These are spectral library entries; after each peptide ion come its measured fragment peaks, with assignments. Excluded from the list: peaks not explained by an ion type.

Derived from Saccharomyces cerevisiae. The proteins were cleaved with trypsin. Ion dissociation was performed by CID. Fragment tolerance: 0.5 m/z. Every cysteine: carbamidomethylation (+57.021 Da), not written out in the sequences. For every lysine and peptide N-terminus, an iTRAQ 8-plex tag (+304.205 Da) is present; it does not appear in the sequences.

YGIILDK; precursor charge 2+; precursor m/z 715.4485
mass=440.23;height=13 [a1]
mass=451.21;height=97 [y1]
mass=452.25;height=13 [y1 isotope]
mass=468.18;height=32 [b1]
mass=525.24;height=16 [b2]
mass=566.27;height=32 [y2]
mass=610.22;height=12 [a3]
mass=638.22;height=59 [b3]
mass=679.39;height=51 [y3]
mass=706.29;height=11 [parent-18^2+]
mass=751.37;height=49 [b4]
mass=792.48;height=52 [y4]
mass=864.35;height=31 [b5]
mass=905.46;height=10 [y5]
mass=962.57;height=48 [y6]
mass=979.58;height=100 [b6]
Match probability: 99%

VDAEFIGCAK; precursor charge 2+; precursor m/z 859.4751
mass=451.09;height=78 [y1]
mass=590.21;height=25 [b3]
mass=719.41;height=35 [b4]
mass=739.38;height=89 [y4]
mass=850.40;height=31 [parent-18^2+]
mass=866.45;height=30 [b5]
mass=979.44;height=100 [b6]
mass=999.33;height=44 [y6]
mass=1199.66;height=72 [y8]
mass=1200.66;height=34 [y8 isotope]
mass=1267.57;height=98 [b9]
mass=1268.63;height=62 [b9 isotope]
mass=1314.68;height=46 [y9]
Match probability: 99%

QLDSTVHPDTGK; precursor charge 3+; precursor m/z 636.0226
mass=411.09;height=18 [y5^2+]
mass=451.29;height=15 [y1]
mass=452.40;height=6 [y1 isotope]
mass=465.68;height=7 [b6-18^2+]
mass=470.67;height=12 [y6-18^2+]
mass=479.75;height=17 [y6^2+]
mass=508.31;height=10 [y2]
mass=529.27;height=9 [y7^2+ or b2-17]
mass=534.33;height=11 [b7-18^2+]
mass=543.38;height=67 [b7^2+]
mass=609.27;height=22 [y3]
mass=623.34;height=21 [y9^2+]
mass=649.10;height=16 [b9^2+]
mass=661.25;height=23 [b3]
mass=662.28;height=5 [b3 isotope]
mass=690.79;height=6 [b10-18^2+]
mass=724.29;height=12 [y4]
mass=737.46;height=6 [y11^2+]
mass=821.34;height=100 [y5]
mass=822.49;height=18 [y5 isotope]
mass=831.26;height=4 [b5-18]
mass=849.50;height=11 [b5]
mass=930.38;height=11 [b6-18]
mass=948.42;height=53 [b6]
mass=949.42;height=12 [b6 isotope]
mass=1085.47;height=15 [b7]
Match probability: 99%

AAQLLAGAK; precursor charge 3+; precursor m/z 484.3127
mass=325.58;height=3 [y4^2+]
mass=344.58;height=4 [b4^2+]
mass=382.25;height=2 [y5^2+]
mass=401.22;height=46 [b5^2+]
mass=436.77;height=100 [b6^2+]
mass=451.22;height=45 [y1]
mass=452.33;height=4 [y1 isotope]
mass=465.28;height=57 [b7^2+]
mass=478.28;height=10 [parent-18^3+]
mass=500.74;height=89 [b8^2+]
mass=522.36;height=15 [y2]
mass=579.31;height=46 [y3]
mass=580.29;height=7 [y3 isotope]
mass=650.42;height=10 [y4]
mass=688.33;height=3 [b4]
mass=801.47;height=2 [b5]
Match probability: 99%